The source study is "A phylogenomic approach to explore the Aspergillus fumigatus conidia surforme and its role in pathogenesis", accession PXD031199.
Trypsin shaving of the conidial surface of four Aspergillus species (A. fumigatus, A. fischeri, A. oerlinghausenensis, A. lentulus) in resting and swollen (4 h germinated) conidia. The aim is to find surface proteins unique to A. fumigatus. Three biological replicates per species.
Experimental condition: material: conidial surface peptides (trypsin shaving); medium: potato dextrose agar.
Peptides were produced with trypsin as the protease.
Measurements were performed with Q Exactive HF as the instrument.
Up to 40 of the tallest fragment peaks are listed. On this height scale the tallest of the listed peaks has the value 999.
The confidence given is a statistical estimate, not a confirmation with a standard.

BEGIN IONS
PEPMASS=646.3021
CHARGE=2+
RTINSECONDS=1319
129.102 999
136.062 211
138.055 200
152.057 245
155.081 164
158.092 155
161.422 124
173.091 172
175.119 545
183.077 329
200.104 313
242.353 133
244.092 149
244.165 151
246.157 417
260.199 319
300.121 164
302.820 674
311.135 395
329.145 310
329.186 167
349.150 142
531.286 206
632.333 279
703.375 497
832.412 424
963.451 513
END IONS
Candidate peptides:
* EAQMEAEKEAR, very high
Modifications: none
Backbone bonds with an ion: 6 of 10
Neutral mass: 1290.590 Da
Peak identities: 158.092 y1-NH3, 173.091 a2, 175.119 y1, 183.077 b2-H2O, 200.104 internal-AQ, 246.157 y2, 311.135 b3-H2O, 329.145 b3, 632.333 y5, 703.375 y6, 832.412 y7, 963.451 y8